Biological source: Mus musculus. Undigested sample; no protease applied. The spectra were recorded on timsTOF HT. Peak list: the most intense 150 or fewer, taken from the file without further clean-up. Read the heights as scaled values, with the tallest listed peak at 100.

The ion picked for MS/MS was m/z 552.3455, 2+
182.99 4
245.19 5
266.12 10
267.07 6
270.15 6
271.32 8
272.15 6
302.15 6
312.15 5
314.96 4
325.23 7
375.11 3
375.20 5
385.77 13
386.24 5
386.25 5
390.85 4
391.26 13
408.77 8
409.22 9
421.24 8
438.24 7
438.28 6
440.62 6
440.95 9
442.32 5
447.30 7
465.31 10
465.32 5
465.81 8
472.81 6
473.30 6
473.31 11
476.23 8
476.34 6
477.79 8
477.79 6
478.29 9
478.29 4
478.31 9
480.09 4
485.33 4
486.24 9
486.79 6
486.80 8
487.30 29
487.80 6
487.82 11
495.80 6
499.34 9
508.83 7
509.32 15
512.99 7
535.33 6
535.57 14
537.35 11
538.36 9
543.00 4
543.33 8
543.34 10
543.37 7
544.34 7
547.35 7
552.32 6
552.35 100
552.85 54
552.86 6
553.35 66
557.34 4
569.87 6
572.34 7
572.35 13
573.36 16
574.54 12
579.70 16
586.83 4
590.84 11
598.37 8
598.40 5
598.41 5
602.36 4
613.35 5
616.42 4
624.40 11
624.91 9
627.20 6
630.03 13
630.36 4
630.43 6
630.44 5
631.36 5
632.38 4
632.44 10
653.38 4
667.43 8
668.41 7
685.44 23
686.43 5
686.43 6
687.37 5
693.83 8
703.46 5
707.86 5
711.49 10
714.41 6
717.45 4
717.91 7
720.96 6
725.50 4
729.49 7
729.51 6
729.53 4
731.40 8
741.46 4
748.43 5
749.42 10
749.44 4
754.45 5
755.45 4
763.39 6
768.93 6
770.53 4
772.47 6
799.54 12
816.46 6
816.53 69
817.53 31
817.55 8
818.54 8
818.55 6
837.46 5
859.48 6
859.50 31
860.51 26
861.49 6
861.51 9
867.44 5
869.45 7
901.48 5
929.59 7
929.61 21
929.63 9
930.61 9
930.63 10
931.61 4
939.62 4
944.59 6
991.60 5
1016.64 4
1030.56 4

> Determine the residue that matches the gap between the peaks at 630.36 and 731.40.
The spacing of 101.04 matches threonine (T), whose residue mass is 101.05.

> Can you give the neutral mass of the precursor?
The expression (m/z − 1.00728) × 2 evaluates to 1102.676 Da.

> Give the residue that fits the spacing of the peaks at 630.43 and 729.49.
Gap of 99.06 observed, consistent with residue mass 99.07 for valine (V).

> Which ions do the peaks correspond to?
* 245.19 = y2
* 270.15 = b3-H2O
* 386.25 = int RTK
* 408.77 = y7^2+
* 421.24 = b8-H2O^2+
* 465.31 = y8^2+
* 465.81 = y8^2+ isotope
* 477.79 = b9-H2O^2+
* 478.29 = b9-NH3^2+
* 486.79 = b9^2+
* 508.83 = y9^2+
* 543.34 = precursor-H2O^2+
* 602.36 = a6
* 630.36 = b6
* 630.43 = y5
* 711.49 = y6-H2O
* 729.49 = y6
* 731.40 = b7
* 816.53 = y7
* 817.53 = y7 isotope
* 818.54 = y7 2nd isotope
* 859.50 = b8
* 860.51 = b8 isotope
* 861.51 = b8 2nd isotope
* 929.61 = y8
* 930.61 = y8 isotope
* 931.61 = y8 2nd isotope
* 1016.64 = y9

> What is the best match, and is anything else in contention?
SSLSVRTKLL
Conf.: 99%
Not ruled out: -